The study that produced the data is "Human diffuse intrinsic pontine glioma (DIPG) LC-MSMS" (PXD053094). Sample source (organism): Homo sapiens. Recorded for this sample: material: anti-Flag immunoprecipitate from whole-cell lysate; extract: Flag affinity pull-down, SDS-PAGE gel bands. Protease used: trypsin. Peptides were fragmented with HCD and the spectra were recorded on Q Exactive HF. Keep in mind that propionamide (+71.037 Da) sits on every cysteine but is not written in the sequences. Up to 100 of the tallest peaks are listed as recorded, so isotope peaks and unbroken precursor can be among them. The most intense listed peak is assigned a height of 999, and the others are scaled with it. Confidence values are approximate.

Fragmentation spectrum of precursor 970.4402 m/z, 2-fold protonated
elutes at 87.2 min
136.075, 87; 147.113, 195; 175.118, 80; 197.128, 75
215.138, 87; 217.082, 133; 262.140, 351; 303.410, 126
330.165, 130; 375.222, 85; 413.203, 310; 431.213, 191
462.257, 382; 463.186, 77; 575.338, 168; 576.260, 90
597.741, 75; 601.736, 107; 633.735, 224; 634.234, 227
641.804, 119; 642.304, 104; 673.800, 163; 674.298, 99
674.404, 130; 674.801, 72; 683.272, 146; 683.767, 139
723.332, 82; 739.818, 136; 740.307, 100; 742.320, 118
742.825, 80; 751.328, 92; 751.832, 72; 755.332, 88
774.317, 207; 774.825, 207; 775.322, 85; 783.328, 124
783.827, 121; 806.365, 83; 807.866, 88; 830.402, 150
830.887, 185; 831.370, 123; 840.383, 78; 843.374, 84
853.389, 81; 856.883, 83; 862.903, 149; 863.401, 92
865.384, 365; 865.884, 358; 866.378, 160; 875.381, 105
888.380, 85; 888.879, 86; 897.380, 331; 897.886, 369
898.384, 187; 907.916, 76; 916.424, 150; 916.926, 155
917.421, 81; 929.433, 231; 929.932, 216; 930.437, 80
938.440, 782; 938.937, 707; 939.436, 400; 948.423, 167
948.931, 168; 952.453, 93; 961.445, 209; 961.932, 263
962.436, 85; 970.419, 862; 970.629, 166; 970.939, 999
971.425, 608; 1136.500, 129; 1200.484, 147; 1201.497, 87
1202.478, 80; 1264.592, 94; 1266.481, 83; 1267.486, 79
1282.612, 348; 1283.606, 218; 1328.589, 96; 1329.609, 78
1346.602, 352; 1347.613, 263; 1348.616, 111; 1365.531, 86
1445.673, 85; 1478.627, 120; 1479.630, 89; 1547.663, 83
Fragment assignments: y1+ +K 147.11, y2+ +D 262.14, y3+ +I 375.22, y4+ +S 462.26, y5+ +I 575.34, y6+ +V 674.40, y12+ 1346.60, y12++ 673.80, y13++ +Y 755.33, b2+ +TD 217.08, b3+ +I 330.17, b4+ +T 431.21, b11+ 1266.48, b12+ +V 1365.53, b13+ +I 1478.63, y12-H2O+ 1328.59, y12-CH4SO++ 641.80, y13-CH4SO++ 723.33, y15-H2O++ 853.39, b4-H2O+ 413.20, b5-H2O+ 576.26, b14-H2O+ 1547.66, precursor-CH4SO++ 938.44, precursor-H2O++ 961.45, precursor-NH3++ 961.93, Imm-Y 136.08, y12-CH4SO++ isotope 642.30, y12++ isotope 674.30, y12++ 2nd isotope 674.80, precursor-CH4SO++ isotope 938.94, precursor-CH4SO++ 2nd isotope 939.44, precursor-NH3++ isotope 962.44, b11+ isotope 1267.49, y12+ isotope 1347.61, y12+ 2nd isotope 1348.62, b13+ isotope 1479.63
Sequence: TDITYPAGFM[+15.9949]DVISIDK with a calcium ion in place of two protons (+37.947 Da); the site is not settled [high]
Source protein: Small ribosomal subunit protein eS4, X isoform (RPS4X, P62701)